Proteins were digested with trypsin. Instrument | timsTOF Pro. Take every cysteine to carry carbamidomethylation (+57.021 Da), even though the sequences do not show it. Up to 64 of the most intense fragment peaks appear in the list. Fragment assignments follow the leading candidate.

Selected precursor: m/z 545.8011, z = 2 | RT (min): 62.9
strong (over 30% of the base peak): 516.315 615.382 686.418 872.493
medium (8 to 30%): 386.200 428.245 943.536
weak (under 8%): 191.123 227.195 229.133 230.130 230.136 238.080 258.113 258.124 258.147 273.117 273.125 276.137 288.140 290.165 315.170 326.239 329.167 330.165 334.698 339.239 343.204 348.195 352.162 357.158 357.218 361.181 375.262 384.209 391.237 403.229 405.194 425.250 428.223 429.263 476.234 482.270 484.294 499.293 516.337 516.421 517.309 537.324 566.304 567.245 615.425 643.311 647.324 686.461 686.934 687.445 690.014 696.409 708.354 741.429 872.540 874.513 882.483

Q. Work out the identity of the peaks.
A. 403.229 (y3) | 516.315 (y4) | 615.382 (y5) | 686.418 (y6) | 872.493 (y7) | 943.536 (y8) | 405.194 (b3) | 476.234 (b4) | 273.117 (y2-NH3) | 386.200 (y3-NH3) | 499.293 (y4-NH3) | 428.245 (y7-NH3^2+) | 230.130 (AW-CO internal) | 258.124 (AW internal)

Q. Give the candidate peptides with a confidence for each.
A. FAWAVLLDR (99%)

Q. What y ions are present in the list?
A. y3, y4, y5, y6, y7 and y8.

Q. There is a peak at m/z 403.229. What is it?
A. Identity of m/z 403.229: y3 - the last 3 residues (LDR), charge 1+.

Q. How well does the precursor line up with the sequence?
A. The computed m/z is 545.8058; the error is therefore -8.7 ppm.

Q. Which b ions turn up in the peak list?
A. b3 and b4.